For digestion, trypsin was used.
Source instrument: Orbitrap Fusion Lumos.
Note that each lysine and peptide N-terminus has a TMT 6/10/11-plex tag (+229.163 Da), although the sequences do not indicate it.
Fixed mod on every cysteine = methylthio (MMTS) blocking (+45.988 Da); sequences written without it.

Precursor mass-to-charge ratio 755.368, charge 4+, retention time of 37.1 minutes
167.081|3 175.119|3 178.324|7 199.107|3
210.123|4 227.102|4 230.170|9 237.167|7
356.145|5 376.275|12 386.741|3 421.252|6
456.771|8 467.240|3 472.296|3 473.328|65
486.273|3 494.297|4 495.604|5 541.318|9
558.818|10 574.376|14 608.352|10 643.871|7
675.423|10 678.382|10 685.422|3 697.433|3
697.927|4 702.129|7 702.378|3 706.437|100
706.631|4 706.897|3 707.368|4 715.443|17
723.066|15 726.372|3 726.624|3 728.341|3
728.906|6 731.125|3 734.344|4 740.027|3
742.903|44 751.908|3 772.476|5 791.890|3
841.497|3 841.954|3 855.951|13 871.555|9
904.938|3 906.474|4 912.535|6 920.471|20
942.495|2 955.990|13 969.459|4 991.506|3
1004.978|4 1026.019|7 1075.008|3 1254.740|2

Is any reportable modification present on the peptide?
Yes. Reportable: phosphorylation on S9 and phosphorylation on S16.

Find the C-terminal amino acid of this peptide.
K (lysine).

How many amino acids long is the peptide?
21 amino acid residues.

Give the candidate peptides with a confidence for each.
SSPKEEVAS(ph)EPEEAAS(ph)PTTPK
Reliability: 99%
Close rivals: none

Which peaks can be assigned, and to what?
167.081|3 [unassigned] 175.119|3 [unassigned] 178.324|7 [unassigned] 199.107|3 [internal PT]
210.123|4 [unassigned] 227.102|4 [internal EP] 230.170|9 [tag ion] 237.167|7 [y2++]
356.145|5 [internal EPE] 376.275|12 [y1] 386.741|3 [y5++] 421.252|6 [y6-H3PO4++]
456.771|8 [y7-H3PO4++] 467.240|3 [unassigned] 472.296|3 [unassigned] 473.328|65 [y2]
486.273|3 [unassigned] 494.297|4 [b5++] 495.604|5 [unassigned] 541.318|9 [unassigned]
558.818|10 [b6++] 574.376|14 [y3] 608.352|10 [b7++] 643.871|7 [b8++]
675.423|10 [y4] 678.382|10 [b9-H3PO4++] 685.422|3 [unassigned] 697.433|3 [unassigned]
697.927|4 [unassigned] 702.129|7 [unassigned] 702.378|3 [unassigned] 706.437|100 [unassigned]
706.631|4 [unassigned] 706.897|3 [unassigned] 707.368|4 [unassigned] 715.443|17 [unassigned]
723.066|15 [unassigned] 726.372|3 [unassigned] 726.624|3 [unassigned] 728.341|3 [unassigned]
728.906|6 [unassigned] 731.125|3 [unassigned] 734.344|4 [unassigned] 740.027|3 [unassigned]
742.903|44 [b10-H3PO4++] 751.908|3 [unassigned] 772.476|5 [y5] 791.890|3 [b10++]
841.497|3 [y6-H3PO4] 841.954|3 [unassigned] 855.951|13 [b12-H3PO4++] 871.555|9 [unassigned]
904.938|3 [b12++] 906.474|4 [unassigned] 912.535|6 [y7-H3PO4] 920.471|20 [b13-H3PO4++]
942.495|2 [unassigned] 955.990|13 [b14-H3PO4++] 969.459|4 [b13++] 991.506|3 [b15-H3PO4++]
1004.978|4 [b14++] 1026.019|7 [unassigned] 1075.008|3 [b16-H3PO4++] 1254.740|2 [unassigned]

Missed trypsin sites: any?
Total missed: 1 (after K4).

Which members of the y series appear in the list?
y1, y2, y3, y4 and y5.

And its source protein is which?
Nucleolar protein 56 (Nop56, Q9D6Z1), residues 528 to 548.